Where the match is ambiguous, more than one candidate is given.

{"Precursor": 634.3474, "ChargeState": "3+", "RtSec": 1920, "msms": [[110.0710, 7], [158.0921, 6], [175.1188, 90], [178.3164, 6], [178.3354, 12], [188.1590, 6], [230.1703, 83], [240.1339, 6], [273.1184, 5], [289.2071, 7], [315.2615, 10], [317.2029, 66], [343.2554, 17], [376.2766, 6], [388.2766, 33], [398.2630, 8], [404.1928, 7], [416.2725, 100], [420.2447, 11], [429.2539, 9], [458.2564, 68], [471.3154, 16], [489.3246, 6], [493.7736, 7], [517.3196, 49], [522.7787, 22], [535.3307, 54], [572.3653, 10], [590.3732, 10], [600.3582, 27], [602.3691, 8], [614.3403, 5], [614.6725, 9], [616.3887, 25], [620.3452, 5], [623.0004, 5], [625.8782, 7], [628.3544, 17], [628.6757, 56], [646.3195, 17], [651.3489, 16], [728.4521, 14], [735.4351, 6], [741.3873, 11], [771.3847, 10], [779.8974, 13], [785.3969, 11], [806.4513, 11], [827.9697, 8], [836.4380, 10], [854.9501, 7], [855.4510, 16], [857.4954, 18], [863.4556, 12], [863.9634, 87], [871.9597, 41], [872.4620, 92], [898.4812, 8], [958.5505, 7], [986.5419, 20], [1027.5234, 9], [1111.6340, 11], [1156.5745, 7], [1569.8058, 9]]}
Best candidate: LQEK[TMT6plex]EELRELNDR - 99%
Modifications: a TMT 6/10/11-plex tag on K4; Chemical formula: C77[13C]4H138N23[15N]O28; Calculated monoisotopic mass: 1900.0217 Da; Explained intensity: 43%; Bond coverage: 7 of 12; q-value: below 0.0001; Measured neutral mass: 1900.020 Da
Ion assignments: y1 175.1188, b12++ 863.9634, intact tag 230.1703, y7++ 458.2564, prec-NH3+++ 628.6757, y8++ 522.7787, b6 986.5419, b5 857.4954, y5 646.3195, b12-NH3++ 855.4510, b4 728.4521, b5-H2O++ 420.2447, b11++ 806.4513, y6-NH3 785.3969, y8-NH3 1027.5234, b5++ 429.2539, y7-NH3 898.4812, y3 404.1928, b12-H2O++ 854.9501, y9-NH3 1156.5745, b6++ 493.7736, a6 958.5505, y1-NH3 158.0921, y2-NH3 273.1184

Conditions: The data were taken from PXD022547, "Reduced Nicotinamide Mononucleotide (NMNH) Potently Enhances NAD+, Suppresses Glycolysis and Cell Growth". The sample under study is from Homo sapiens. Experimental condition: material: cultured cells. The proteins had been digested by trypsin. Instrument and fragmentation method: Orbitrap Fusion Lumos, HCD.